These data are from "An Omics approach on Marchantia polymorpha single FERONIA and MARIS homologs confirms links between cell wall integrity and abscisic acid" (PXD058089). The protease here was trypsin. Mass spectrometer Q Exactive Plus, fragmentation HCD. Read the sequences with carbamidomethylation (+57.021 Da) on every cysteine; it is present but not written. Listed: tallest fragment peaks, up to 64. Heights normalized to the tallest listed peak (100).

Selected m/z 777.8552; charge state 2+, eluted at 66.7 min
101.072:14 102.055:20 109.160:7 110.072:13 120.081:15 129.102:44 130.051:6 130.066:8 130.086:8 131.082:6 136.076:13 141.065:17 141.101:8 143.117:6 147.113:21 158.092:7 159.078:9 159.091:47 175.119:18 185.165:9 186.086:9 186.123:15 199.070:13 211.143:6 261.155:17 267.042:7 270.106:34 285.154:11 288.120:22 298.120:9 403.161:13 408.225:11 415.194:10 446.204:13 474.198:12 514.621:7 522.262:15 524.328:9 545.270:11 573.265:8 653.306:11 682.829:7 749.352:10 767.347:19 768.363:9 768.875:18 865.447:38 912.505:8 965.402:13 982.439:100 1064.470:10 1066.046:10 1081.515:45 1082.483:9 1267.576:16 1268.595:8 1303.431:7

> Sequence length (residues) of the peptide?
The peptide has 13 residues.

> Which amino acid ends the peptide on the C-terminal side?
That is lysine (K).

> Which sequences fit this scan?
ASEWVSQNMNFNK [confident, 99%]

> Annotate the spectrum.
y8: 982.44
immonium W: 159.09
y9: 1081.52
y1-H2O: 129.10
b3-H2O: 270.11
b3: 288.12
y1: 147.11
immonium E: 102.06
y6: 767.35
y2: 261.16
b2-H2O: 141.07
y10: 1267.58
y4: 522.26
immonium F: 120.08
immonium Q: 101.07
a4: 446.20
y8-NH3: 965.40
internal SEW: 403.16
b4: 474.20
a5: 545.27
y3: 408.23
y5: 653.31
y9-NH3: 1064.47
internal EWV: 415.19
b2: 159.08
b5: 573.27
y1-NH3: 130.09
a2: 131.08

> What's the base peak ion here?
That peak, m/z 982.439, is y8: the last 8 residues (SQNMNFNK), charge 1+.

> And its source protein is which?
alpha-1,2-Mannosidase (AXG93_3016s1060, A0A176WCG1), residues 161 to 173 (other genes whose proteins hold it: 1).